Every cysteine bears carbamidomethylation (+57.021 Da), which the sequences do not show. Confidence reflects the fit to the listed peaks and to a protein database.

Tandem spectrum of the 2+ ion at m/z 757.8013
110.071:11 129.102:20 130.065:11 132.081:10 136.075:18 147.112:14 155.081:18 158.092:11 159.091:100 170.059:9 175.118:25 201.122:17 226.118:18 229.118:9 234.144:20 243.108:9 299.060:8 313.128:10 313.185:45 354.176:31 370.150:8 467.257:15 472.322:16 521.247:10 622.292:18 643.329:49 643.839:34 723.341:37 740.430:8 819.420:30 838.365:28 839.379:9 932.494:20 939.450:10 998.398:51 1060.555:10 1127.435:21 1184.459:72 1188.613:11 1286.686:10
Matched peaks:
| m/z | ion |
|---|---|
| 175.12 | y_1 +R |
| 521.25 | y_4 +TNM |
| 622.29 | y_5 +T |
| 723.34 | y_6 +T |
| 838.37 | y_7 +D |
| 998.40 | y_8 +C |
| 1127.44 | y_9 +E |
| 1184.46 | y_10 +G |
| 158.09 | y_1-NH3 |
| 313.13 | b_3-H2O |
| 370.15 | b_4-H2O |
| 159.09 | imm W |
Putative peptide: GSWGECDTTTNMR
How sure: 99%
Elemental formula: C59H91N19O24S2
Calculated monoisotopic mass: 1513.5926 Da
Mass error: -3.0 ppm
Matched intensity: 44%
Protein match: PTN (MEDL_67929, A0A8S3VQP2)
Location: 118-130
Organism: Mytilus edulis

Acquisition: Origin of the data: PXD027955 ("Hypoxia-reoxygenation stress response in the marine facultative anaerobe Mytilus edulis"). The sample was taken from Mytilus edulis. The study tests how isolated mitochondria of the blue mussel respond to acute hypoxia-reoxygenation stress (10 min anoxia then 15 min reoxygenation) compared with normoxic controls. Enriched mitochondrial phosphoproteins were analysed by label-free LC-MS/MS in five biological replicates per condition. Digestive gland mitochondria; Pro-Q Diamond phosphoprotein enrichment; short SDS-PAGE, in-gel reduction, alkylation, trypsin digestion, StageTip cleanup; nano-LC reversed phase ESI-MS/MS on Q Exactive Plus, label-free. The sample: material: digestive gland mitochondria; extract: phosphoprotein enrichment; treatment: hypoxia-reoxygenation (10 min anoxia, 15 min reoxygenation). Cleaved with trypsin.